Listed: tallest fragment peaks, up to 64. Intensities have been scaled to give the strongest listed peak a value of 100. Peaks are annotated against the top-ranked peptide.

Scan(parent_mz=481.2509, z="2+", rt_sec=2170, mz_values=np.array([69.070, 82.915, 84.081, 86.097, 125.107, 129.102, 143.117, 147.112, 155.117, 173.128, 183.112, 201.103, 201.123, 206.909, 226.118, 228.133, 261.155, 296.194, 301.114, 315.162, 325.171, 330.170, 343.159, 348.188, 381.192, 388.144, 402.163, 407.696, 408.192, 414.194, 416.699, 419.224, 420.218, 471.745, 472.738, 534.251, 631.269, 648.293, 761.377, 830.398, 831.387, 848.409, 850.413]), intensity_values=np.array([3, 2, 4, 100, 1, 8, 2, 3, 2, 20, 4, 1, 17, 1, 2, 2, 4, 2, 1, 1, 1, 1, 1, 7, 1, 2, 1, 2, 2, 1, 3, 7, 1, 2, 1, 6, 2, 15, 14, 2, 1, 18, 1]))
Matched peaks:
147.112,y1
261.155,y2
348.188,y3
419.224,y4
534.251,y5
648.293,y6
761.377,y7
381.192,y7 2+
848.409,y8
201.123,b2
129.102,y1-H2O
631.269,y6-NH3
830.398,y8-H2O
831.387,y8-NH3
183.112,b2-H2O
296.194,b3-H2O
173.128,a2
472.738,precursor-NH3 2+
228.133,LN internal
301.114,NDA internal
343.159,LND internal
388.144,NDAS internal
414.194,LNDA internal
84.081,Imm-K-NH3
86.097,Imm-L/I
What it could be:
1. ISLNDASNK (prob. 99%)
Modified residues: none
Chemical formula: C39H68N12O16
Monoisotopic mass: 960.4876 Da
Precursor error: -0.4 ppm
Backbone bonds with an ion: 8 of 8
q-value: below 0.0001
From protein: Spore membrane component (BATR1942_09340, A0ABM5LYI6)
Species: Bacillus atrophaeus
Neutral mass: 960.487 Da
Order not fixed by the main ion series: none

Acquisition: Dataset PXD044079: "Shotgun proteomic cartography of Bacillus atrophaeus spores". Source organism: Bacillus atrophaeus ATCC 9372. Experimental condition: strain: ATCC 9372; material: spores; extract: SDS-PAGE single band, trypsin digest. Proteins were subjected to digestion with trypsin. Instrument for these spectra: Q Exactive HF.